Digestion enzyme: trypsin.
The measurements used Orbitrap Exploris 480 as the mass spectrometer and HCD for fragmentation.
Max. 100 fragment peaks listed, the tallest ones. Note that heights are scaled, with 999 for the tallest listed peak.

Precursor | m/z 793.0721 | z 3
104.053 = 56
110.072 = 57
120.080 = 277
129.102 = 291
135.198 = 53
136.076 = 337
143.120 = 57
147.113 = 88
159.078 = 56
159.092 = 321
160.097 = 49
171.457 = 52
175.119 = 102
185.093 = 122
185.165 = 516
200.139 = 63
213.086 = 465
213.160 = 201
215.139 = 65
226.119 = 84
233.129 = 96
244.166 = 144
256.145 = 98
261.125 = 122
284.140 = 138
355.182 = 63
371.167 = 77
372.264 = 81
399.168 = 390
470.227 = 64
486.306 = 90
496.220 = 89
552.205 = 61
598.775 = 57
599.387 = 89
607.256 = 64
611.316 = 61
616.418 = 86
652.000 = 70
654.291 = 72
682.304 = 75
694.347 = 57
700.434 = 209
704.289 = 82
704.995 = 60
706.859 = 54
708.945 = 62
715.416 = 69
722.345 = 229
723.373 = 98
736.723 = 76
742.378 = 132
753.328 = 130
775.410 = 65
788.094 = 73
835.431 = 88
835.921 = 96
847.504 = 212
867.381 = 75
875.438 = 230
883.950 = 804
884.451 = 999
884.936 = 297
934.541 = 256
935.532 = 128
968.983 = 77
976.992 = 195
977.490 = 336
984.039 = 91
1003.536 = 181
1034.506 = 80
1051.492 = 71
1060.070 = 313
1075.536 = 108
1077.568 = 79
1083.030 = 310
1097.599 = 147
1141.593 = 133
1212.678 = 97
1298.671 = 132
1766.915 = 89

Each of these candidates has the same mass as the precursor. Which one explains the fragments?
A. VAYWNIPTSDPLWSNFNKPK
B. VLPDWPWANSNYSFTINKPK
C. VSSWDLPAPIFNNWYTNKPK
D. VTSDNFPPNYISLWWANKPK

Final answer: B, VLPDWPWANSNYSFTINKPK.

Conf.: 99%
Fragment ions: imm. F 120.080, y(1)-H2O 129.102, imm. Y 136.076, y(1) 147.113, imm. W 159.092, imm. W iso1 160.097, PD-CO internal 185.093, a(2) 185.165, PD internal 213.086, b(2) 213.160, TI internal 215.139, y(2) 244.166, WP-CO internal 256.145, WP internal 284.140, y(3) 372.264, PDW internal 399.168, y(4) 486.306, PDWP internal 496.220, y(5) 599.387, b(5) 611.316, PDWPW internal 682.304, y(6) 700.434, y(12)++ 706.859, y(13)++ 742.378, y(14)++ 835.431, y(7) 847.504, y(15)-NH3++ 875.438, y(15)++ 883.950, y(15)++ iso1 884.451, y(8) 934.541, y(16)++ 976.992, y(16)++ iso1 977.490, y(17)++ 1034.506, y(18)++ 1083.030, y(9) 1097.599, y(11) 1298.671, y(15) 1766.915